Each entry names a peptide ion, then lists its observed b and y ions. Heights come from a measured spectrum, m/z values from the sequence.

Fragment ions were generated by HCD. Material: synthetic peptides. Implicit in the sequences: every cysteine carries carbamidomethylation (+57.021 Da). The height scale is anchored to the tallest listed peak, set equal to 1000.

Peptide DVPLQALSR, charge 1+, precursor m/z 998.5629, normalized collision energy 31
175.119 150 = y1; 262.151 30 = y2; 312.155 40 = b3
375.235 30 = y3; 446.272 30 = y4; 553.298 30 = b5
574.331 20 = y5; 624.335 90 = b6; 737.419 30 = b7
784.468 130 = y7; 883.536 1000 = y8

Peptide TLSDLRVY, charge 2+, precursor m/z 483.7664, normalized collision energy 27
182.081 20 = y1; 215.139 230 = b2; 302.171 20 = b3
433.243 20 = y7++; 437.251 20 = y3; 550.335 220 = y4
665.362 90 = y5; 686.383 20 = b6; 752.394 1000 = y6
785.452 20 = b7; 865.478 30 = y7

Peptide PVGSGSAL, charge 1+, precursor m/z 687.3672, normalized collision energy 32
132.102 43 = y1; 197.128 957 = b2; 203.139 247 = y2
254.150 1000 = b3; 290.171 140 = y3; 341.182 968 = b4
347.193 118 = y4; 398.203 398 = b5; 434.225 215 = y5
485.235 699 = b6; 491.246 850 = y6; 556.273 807 = b7
590.314 387 = y7

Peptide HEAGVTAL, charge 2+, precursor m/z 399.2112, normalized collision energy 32
132.102 1000 = y1; 203.139 330 = y2; 267.109 690 = b2
298.145 40 = b6++; 338.146 170 = b3; 395.167 610 = b4
494.236 470 = b5; 595.283 270 = b6; 666.321 150 = b7

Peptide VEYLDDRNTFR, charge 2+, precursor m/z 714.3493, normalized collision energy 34
175.119 520 = y1; 229.118 570 = b2; 322.187 70 = y2
347.193 840 = y5++; 392.182 230 = b3; 404.707 1000 = y6++
423.235 80 = y3; 462.220 100 = y7++; 518.762 80 = y8++
537.278 180 = y4; 600.294 740 = y9++; 664.815 90 = y10++
693.379 60 = y5; 808.406 20 = y6; 891.421 50 = b7
923.433 20 = y7; 1106.511 60 = b9; 1253.580 70 = b10

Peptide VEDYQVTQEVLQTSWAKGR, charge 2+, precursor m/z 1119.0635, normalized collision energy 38
175.119 170 = y1; 229.118 260 = b2; 232.140 120 = y2
344.145 720 = b3; 360.235 100 = y3; 431.272 200 = y4
635.267 160 = b5; 704.384 230 = y6; 805.432 300 = y7
933.490 330 = y8; 1046.574 440 = y9; 1145.643 380 = y10
1274.685 350 = y11; 1402.744 240 = y12; 1503.791 1000 = y13
1602.860 220 = y14

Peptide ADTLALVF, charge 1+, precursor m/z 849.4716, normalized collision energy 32
166.086 20 = y1; 187.071 40 = b2; 265.155 100 = y2
288.119 470 = b3; 401.203 600 = b4; 472.240 1000 = b5
585.324 470 = b6; 684.393 70 = b7

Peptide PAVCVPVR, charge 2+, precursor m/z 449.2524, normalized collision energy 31
169.097 960 = b2; 175.119 150 = y1; 268.166 200 = b3
315.673 30 = y5++; 365.207 30 = y6++; 371.240 310 = y3
428.196 90 = b4; 470.309 230 = y4; 527.265 40 = b5
624.317 20 = b6; 630.339 930 = y5; 729.408 1000 = y6
800.445 900 = y7

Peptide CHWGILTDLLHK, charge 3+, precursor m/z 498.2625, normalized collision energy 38
147.113 230 = y1; 255.674 60 = y4++; 271.102 20 = b4++
284.172 810 = y2; 298.097 870 = b2; 363.711 50 = y6++
397.256 250 = y3; 484.176 390 = b3; 510.340 210 = y4
541.198 1000 = b4; 625.367 350 = y5; 654.282 730 = b5
726.414 560 = y6; 767.366 110 = b6; 839.499 140 = y7
983.440 30 = b8

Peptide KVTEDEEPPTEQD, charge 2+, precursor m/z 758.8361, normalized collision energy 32
134.045 140 = y1; 262.103 600 = y2; 391.146 90 = y3
464.717 80 = b8++; 563.767 100 = b10++; 589.246 570 = y5
628.288 80 = b11++; 686.299 590 = y6; 692.317 90 = b12++
831.373 490 = b7; 928.426 1000 = b8; 1126.526 210 = b10
1255.569 410 = b11

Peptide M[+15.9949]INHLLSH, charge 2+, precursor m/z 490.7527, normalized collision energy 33
156.077 1000 = y1; 243.109 200 = y2; 261.127 50 = b2
356.193 120 = y3; 360.693 80 = y6++; 375.170 40 = b3
469.277 80 = y4; 512.229 70 = b4; 606.336 100 = y5
625.313 90 = b5; 720.379 160 = y6; 738.397 60 = b6